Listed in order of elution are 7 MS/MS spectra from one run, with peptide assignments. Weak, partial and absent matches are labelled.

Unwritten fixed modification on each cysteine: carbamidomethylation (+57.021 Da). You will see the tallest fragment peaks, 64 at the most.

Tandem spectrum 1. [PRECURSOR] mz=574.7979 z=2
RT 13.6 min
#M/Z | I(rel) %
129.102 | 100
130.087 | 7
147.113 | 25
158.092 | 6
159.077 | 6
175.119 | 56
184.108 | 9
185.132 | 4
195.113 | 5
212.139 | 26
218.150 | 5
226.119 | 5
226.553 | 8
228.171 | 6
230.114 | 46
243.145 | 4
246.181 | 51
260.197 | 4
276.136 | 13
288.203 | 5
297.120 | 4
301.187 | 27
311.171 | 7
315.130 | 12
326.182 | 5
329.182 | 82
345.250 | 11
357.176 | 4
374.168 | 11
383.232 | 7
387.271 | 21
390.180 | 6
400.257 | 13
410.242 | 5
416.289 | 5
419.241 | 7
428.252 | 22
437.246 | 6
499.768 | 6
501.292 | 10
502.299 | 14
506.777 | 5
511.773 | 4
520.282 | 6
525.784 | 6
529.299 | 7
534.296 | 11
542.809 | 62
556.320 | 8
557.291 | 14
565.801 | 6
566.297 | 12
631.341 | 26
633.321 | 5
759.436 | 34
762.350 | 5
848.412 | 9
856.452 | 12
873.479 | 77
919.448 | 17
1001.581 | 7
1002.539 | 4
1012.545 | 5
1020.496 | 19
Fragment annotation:
175.119	y1
633.321	y5
848.412	y7
919.448	y8
1020.496	y9
301.187	b3
158.092	y1-17
212.139	b2-18
Match: KTASQSEIER - 0.90
PTMs: none

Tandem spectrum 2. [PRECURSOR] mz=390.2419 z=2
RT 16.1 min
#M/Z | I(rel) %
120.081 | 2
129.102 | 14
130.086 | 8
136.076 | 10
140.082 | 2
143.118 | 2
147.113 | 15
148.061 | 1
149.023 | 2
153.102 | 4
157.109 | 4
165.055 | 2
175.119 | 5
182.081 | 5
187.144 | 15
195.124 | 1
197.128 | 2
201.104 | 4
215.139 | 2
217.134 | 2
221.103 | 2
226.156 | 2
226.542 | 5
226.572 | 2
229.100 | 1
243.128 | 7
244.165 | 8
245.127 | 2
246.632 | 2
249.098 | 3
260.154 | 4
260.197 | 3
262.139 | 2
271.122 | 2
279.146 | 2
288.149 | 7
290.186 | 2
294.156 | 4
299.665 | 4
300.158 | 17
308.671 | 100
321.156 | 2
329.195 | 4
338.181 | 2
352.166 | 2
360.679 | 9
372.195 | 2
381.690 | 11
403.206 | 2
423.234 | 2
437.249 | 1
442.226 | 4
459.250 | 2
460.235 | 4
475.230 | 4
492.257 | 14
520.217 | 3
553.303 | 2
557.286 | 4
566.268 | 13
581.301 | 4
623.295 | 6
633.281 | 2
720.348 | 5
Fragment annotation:
147.113	y1
244.165	y2
290.186	y5^2
338.181	b3
437.249	b4
129.102	y1-18
130.086	y1-17
226.156	y2-18
Match: LSHVVPK - 0.75; or anything else - 0.25

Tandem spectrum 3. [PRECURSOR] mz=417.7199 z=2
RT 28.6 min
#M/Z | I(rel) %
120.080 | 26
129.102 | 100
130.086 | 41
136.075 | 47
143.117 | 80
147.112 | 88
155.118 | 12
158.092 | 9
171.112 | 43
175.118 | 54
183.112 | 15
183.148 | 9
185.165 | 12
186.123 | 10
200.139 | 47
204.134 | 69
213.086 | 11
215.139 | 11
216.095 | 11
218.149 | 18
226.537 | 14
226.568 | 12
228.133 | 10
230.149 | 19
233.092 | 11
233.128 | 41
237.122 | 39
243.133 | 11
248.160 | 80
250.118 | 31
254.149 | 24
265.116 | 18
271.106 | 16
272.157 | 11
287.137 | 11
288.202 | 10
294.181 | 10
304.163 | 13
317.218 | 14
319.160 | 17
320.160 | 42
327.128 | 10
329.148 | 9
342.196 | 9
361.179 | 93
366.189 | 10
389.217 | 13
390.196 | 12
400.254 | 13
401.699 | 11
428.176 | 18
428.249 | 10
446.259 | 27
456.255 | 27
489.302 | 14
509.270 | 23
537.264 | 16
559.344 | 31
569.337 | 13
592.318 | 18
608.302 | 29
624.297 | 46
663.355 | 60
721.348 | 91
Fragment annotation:
147.112	y1
294.181	y2
509.270	y4
624.297	y5
721.348	y6
361.179	y6^2
129.102	y1-18
130.086	y1-17
183.148	a2
327.128	PDN internal
428.176	PDNT internal
120.080	F immonium
Match: LPDNTFK - 0.85; or anything else - 0.15
PTMs: none

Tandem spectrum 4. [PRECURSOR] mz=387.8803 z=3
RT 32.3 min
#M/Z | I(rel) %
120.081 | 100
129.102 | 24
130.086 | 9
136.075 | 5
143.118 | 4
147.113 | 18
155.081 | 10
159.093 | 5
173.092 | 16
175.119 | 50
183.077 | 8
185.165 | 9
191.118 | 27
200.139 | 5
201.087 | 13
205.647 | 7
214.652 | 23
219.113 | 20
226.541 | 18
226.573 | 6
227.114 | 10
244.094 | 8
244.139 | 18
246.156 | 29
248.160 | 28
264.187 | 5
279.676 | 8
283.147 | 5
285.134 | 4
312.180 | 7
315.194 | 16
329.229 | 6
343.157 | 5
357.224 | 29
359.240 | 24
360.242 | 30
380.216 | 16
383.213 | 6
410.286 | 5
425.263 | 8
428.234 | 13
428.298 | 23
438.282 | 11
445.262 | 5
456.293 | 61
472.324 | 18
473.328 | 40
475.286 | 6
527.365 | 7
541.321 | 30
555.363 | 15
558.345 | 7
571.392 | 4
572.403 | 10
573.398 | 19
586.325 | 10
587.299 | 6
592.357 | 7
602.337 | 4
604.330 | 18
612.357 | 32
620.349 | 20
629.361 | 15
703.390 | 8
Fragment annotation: none
Match: not identified
Part of the spectrum fits: SRLVVENLTK/3 at m/z 386.90, with y1 147.113, b2 244.139, y2 248.160, b3 357.224, b4 456.293, y4 475.286, b5 555.363, y5 604.330

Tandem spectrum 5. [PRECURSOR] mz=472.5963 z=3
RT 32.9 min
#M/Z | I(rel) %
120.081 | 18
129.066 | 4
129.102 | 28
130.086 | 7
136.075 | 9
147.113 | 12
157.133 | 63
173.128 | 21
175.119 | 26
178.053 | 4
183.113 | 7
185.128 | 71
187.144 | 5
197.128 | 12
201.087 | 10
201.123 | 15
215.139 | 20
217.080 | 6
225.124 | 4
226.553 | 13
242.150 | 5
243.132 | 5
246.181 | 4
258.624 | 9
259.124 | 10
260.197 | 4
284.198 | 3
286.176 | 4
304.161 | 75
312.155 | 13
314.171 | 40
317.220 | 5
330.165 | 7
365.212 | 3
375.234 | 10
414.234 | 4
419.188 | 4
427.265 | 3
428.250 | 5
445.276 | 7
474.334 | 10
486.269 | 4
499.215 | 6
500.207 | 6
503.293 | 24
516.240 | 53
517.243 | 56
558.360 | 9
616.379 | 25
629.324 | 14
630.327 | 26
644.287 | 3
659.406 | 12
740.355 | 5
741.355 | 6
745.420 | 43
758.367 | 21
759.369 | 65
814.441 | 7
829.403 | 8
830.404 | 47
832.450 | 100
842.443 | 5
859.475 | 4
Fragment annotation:
147.113	y1
246.181	y2
317.220	y3
445.276	y4
558.360	y5
659.406	y6
644.287	b5
129.102	y1-18
130.086	y1-17
427.265	y4-18
428.250	y4-17
120.081	b2-18^2
Match: QKEEELTIQAVK - 0.90
PTMs: none
Likely also present: LAEIPDER/2 at m/z 471.75, with y1 175.119, b2 185.128, y2 304.161, b3 314.171, y3 419.188, y4 516.240, y5 629.324, y6 758.367, y7 829.403

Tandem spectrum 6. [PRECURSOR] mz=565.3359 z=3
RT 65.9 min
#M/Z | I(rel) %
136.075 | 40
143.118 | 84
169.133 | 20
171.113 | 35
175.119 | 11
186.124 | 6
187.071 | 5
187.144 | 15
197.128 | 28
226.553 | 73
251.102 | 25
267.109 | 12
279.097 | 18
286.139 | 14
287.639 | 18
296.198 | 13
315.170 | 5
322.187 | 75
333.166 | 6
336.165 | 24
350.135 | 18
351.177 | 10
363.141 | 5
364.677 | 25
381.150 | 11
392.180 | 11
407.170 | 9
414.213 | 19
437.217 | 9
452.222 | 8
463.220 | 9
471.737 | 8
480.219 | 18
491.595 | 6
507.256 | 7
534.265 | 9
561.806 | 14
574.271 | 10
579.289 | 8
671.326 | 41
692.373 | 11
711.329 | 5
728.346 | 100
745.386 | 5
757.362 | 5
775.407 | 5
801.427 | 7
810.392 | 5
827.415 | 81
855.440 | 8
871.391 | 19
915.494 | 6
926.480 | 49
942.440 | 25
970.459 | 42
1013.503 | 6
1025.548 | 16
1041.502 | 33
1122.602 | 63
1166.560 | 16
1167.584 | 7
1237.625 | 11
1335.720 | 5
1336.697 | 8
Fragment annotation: none
Match: no reliable match

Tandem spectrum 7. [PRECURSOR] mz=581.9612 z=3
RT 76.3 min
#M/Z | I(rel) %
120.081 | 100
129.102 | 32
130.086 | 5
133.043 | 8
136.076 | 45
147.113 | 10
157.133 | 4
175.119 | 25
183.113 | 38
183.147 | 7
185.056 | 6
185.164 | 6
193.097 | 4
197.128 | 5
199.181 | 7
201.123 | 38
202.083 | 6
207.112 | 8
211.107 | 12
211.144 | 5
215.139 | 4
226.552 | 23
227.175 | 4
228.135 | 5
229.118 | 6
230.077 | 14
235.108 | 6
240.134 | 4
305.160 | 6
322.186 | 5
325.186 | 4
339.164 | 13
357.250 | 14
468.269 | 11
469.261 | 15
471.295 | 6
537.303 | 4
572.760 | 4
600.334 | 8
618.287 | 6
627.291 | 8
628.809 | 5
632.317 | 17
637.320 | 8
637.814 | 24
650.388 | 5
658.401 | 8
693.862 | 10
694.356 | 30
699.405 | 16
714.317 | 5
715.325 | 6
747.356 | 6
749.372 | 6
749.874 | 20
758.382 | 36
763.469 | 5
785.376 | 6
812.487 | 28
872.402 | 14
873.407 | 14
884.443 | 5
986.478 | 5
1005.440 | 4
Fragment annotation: none
Match: not identified

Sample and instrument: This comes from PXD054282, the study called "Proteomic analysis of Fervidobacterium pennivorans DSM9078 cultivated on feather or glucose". The sample derives from Fervidobacterium pennivorans DSM 9078. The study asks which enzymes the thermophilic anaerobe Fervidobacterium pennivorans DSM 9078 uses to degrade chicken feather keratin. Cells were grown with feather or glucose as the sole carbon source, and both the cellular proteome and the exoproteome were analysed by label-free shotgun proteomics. Sample details: strain: DSM 9078; genome: CP003260. Digested with trypsin. Mass spectrometer used: Orbitrap Exploris 480.